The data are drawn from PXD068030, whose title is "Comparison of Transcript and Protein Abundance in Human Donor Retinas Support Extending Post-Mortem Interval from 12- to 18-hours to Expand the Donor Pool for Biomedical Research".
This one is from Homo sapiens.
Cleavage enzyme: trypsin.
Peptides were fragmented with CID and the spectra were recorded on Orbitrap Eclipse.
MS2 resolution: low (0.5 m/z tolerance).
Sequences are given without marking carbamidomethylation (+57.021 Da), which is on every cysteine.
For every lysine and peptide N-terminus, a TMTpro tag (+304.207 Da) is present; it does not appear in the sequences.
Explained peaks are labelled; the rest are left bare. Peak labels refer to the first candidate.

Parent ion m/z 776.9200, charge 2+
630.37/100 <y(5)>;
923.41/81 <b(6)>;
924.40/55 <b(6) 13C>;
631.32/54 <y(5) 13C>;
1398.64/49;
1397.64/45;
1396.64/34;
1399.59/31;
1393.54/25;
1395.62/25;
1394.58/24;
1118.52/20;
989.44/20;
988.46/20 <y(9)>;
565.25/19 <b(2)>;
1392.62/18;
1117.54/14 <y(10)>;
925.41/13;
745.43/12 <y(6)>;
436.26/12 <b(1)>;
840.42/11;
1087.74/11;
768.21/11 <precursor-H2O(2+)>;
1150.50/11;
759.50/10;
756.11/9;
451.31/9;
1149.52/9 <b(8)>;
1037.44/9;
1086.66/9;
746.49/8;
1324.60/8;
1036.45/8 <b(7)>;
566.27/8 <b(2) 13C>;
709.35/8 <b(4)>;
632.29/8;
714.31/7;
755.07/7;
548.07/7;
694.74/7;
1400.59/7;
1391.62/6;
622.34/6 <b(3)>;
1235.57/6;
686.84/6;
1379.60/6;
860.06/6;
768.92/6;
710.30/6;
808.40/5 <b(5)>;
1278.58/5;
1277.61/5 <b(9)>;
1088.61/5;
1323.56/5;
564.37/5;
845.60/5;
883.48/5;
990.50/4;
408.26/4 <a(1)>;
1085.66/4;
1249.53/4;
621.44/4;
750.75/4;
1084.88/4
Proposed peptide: MEGSVDLLQTR [0.99]
Modifications: only the fixed ones
Molecular formula: C59[13C]7H114N16[15N]2O22S
Monoisotopic mass: 1551.8251 Da
Error: +0.2 ppm
Backbone bonds with an ion: 9 of 10
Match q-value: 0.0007
Residues whose order the peaks leave open: T10-R11